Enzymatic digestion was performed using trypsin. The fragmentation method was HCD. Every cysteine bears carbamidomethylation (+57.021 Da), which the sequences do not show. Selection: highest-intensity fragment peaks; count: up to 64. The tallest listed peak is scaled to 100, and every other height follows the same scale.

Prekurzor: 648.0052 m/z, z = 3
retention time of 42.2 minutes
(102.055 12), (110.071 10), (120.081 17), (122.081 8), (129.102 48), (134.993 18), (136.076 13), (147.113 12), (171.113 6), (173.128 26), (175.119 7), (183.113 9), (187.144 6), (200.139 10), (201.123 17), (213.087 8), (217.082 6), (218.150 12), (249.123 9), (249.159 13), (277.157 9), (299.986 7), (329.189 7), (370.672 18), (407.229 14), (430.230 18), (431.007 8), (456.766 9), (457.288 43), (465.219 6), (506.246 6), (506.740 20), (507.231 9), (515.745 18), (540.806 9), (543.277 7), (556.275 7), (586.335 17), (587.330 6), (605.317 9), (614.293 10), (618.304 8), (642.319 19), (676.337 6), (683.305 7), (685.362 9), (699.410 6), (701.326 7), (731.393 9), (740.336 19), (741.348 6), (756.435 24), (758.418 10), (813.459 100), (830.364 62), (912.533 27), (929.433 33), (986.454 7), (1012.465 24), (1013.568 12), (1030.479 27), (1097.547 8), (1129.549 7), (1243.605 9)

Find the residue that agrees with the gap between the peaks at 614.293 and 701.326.
The gap equals 87.033 and corresponds to serine (S), which has a residue mass of 87.032.

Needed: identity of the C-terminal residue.
K, that is, lysine.

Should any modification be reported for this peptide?
Yes, it bears carbamylation on the N-terminus.

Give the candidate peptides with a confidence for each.
  (carb)-VRGEESEVTVGGLEPGRK: 99%

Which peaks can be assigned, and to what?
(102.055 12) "immonium E", (110.071 10) "unknown", (120.081 17) "unknown", (122.081 8) "unknown", (129.102 48) "y1-H2O", (134.993 18) "unknown", (136.076 13) "unknown", (147.113 12) "y1", (171.113 6) "internal GL", (173.128 26) "internal VT-CO", (175.119 7) "unknown", (183.113 9) "internal VT-H2O", (187.144 6) "unknown", (200.139 10) "unknown", (201.123 17) "internal VT", (213.087 8) "unknown", (217.082 6) "internal ES", (218.150 12) "unknown", (249.123 9) "unknown", (249.159 13) "unknown", (277.157 9) "unknown", (299.986 7) "unknown", (329.189 7) "unknown", (370.672 18) "unknown", (407.229 14) "y8^2+", (430.230 18) "unknown", (431.007 8) "unknown", (456.766 9) "y9^2+", (457.288 43) "y4", (465.219 6) "b8^2+", (506.246 6) "unknown", (506.740 20) "b9-H2O^2+", (507.231 9) "b9-NH3^2+", (515.745 18) "b9^2+", (540.806 9) "unknown", (543.277 7) "unknown", (556.275 7) "b10-H2O^2+", (586.335 17) "y5", (587.330 6) "unknown", (605.317 9) "unknown", (614.293 10) "b5", (618.304 8) "unknown", (642.319 19) "unknown", (676.337 6) "unknown", (683.305 7) "b6-H2O", (685.362 9) "unknown", (699.410 6) "y6", (701.326 7) "b6", (731.393 9) "unknown", (740.336 19) "unknown", (741.348 6) "unknown", (756.435 24) "y7", (758.418 10) "unknown", (813.459 100) "y8", (830.364 62) "b7", (912.533 27) "y9", (929.433 33) "b8", (986.454 7) "unknown", (1012.465 24) "b9-H2O", (1013.568 12) "y10", (1030.479 27) "b9", (1097.547 8) "unknown", (1129.549 7) "b10", (1243.605 9) "b12"

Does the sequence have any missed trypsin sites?
2, C-terminal to R2 and R17.

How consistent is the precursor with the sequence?
The theoretical m/z is 648.0045, which gives an error of +1.1 ppm.